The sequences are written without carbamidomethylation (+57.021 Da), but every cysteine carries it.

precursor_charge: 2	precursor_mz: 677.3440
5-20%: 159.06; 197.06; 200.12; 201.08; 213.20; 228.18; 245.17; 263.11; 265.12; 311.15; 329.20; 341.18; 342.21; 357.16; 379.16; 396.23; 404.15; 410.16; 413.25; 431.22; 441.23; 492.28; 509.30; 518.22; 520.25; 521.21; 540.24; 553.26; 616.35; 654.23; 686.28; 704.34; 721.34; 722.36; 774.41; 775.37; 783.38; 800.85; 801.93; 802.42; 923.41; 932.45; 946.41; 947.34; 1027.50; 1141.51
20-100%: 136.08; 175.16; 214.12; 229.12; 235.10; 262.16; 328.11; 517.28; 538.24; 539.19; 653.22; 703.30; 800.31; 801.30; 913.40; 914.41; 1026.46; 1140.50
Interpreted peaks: 800.31 is y6+; 913.40 is y7+; 538.24 is y4+; 328.11 is b3+; 914.41 is y7+ M+1; 214.12 is b2+; 175.16 is y1+; 1140.50 is y9+; 262.16 is y2+; 1026.46 is y8+; 539.19 is y4+ M+1; 653.22 is y5+; 441.23 is b4+; 311.15 is b3-NH3+; 946.41 is b8-NH3+; 1141.51 is y9+ M+1; 1027.50 is y8+ M+1; 413.25 is a4+; 520.25 is y4-H2O+; 947.34 is b8-NH3+ M+1; 197.06 is b2-NH3+; 654.23 is y5+ M+1; 245.17 is y2-NH3+
Candidates, best first:
1. VNNLIFDFESR (prob. 0.99)
Modified residues: none
Chemical formula: C61H92N16O19
Calculated mass: 1352.6725 Da
Explained intensity: 53%
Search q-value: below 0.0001
Organism: Trichodesmium erythraeum
Order taken from the database: V1-N2, F8-E9

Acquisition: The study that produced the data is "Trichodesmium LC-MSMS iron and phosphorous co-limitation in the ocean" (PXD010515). Species sampled: Trichodesmium erythraeum IMS101. Conditions of this sample: strain: IMS101. The proteins were cleaved with trypsin. Note that the instrument was Orbitrap Fusion. Fragment tolerance: 0.5 m/z.